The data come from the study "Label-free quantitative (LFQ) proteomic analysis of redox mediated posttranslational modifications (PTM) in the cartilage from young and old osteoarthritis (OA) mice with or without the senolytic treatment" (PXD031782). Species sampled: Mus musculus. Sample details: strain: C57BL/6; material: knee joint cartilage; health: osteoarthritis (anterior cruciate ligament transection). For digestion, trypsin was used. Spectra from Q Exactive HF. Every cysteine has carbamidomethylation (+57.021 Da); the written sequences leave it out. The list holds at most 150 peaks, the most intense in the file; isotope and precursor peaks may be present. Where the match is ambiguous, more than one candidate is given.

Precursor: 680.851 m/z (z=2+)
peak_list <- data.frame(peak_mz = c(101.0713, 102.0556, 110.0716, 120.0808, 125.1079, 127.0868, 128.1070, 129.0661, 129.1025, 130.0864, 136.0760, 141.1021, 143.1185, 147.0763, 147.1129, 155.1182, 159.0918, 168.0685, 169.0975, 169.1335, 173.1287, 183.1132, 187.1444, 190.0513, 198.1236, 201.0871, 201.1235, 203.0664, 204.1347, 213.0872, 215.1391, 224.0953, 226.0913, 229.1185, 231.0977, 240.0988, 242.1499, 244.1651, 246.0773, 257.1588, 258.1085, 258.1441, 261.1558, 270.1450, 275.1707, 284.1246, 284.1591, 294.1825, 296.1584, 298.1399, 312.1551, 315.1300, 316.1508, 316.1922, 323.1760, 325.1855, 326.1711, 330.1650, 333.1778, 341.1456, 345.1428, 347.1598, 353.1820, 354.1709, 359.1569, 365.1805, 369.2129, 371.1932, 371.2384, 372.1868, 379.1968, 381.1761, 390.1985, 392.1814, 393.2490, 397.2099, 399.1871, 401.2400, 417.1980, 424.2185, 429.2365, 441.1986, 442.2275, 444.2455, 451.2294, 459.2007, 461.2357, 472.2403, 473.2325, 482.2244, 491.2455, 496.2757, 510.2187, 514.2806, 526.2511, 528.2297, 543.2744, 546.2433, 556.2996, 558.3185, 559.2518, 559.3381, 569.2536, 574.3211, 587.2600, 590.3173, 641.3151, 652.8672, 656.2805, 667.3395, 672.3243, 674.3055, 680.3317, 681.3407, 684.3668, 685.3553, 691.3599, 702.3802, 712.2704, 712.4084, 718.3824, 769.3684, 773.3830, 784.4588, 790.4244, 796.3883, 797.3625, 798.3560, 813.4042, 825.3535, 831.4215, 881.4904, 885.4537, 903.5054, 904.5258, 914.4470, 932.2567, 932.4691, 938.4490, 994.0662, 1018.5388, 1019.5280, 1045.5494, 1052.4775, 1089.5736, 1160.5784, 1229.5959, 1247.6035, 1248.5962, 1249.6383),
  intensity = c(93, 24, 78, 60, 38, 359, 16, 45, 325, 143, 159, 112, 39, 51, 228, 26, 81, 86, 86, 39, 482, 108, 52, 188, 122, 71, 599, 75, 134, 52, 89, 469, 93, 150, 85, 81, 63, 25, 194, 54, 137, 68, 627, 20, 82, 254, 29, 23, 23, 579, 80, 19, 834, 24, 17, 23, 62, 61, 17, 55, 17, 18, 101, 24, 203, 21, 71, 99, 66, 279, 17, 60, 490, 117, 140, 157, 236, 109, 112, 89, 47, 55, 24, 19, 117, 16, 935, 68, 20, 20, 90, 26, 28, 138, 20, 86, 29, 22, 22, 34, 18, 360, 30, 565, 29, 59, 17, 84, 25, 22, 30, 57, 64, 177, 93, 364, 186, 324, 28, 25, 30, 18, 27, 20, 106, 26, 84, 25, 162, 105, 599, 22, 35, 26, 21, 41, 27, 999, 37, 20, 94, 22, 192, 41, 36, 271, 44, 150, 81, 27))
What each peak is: Q immonium 101.0713; E immonium 102.0556; y1-H2O 129.1025; y1-NH3 130.0864; y1 147.1129; a2 173.1287; b2-H2O 183.1132; int. LT-CO 187.1444; int. AE 201.0871; b2 201.1235; int. SD 203.0664; y2 204.1347; int. TE-H2O 213.0872; int. LT 215.1391; int. DL 229.1185; int. TE 231.0977; int. EQ-H2O 240.0988; int. QI 242.1499; int. EQ 258.1085; y3 261.1558; b3-H2O 298.1399; int. DLT-H2O 312.1551; int. AEGG 315.1300; b3 316.1508; int. DLT 330.1650; int. TEQ-H2O 341.1456; int. EQI-H2O 353.1820; int. TEQ 359.1569; int. EQI 371.1932; y4-H2O 372.1868; y4 390.1985; a4 401.2400; int. SDLT 417.1980; b4 429.2365; int. EQIA 442.2275; y5 461.2357; int. LTEQ 472.2403; y6 574.3211; b6-H2O 641.3151; y7-H2O 684.3668; y7-NH3 685.3553; y7 702.3802; b7-H2O 769.3684; y8-H2O 813.4042; y8 831.4215; y9 932.4691; y10 1045.5494; y11 1160.5784; y12-H2O 1229.5959; y12 1247.6035; y12 isotope 1248.5962
Peptide call: ISDLTEQIAEGGK
Confidence: 99%
Elemental formula: C57H97N15O23
Monoisotopic mass: 1359.6882 Da
Bond coverage: 12 of 12
Specificity: one end was not made by the enzyme
Stretches of unproven order: none